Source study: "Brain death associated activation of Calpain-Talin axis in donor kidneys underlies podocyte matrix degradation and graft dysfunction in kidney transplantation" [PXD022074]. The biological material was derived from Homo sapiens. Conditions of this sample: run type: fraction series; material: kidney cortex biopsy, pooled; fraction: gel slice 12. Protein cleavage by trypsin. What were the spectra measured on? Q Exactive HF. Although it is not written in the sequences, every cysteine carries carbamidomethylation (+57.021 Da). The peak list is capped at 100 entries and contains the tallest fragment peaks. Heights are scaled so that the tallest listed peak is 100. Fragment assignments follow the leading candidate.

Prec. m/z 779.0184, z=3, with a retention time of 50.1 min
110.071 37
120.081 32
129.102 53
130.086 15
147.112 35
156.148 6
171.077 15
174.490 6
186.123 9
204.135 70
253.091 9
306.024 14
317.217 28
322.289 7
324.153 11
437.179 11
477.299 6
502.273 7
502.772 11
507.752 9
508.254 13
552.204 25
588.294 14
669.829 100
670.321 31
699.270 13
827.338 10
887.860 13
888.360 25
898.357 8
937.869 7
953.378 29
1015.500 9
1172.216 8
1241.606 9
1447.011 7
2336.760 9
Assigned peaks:
110.071	immonium H
120.081	immonium F
129.102	y1-18
130.086	y1-17
147.112	y1
171.077	b2
186.123	y2-18
204.135	y2
317.217	y3
437.179	b4
502.273	y9(2+)
552.204	b5
588.294	y11(2+)
699.270	b6
827.338	b8
887.860	b17(2+)
888.360	b17(2+) 13C
898.357	b9
953.378	b18(2+)
Best candidate: [Delta:H(2)C(2)]-SGEHDFGAAFDGDGDRNMILGK
Confidence: 85%
Mods: an acetaldehyde adduct on the N-terminus
Explained intensity: 62%
Protein: Phosphoglucomutase-1 (PGM1, P36871)
Residues: 278-299
Observed mass: 2334.033 Da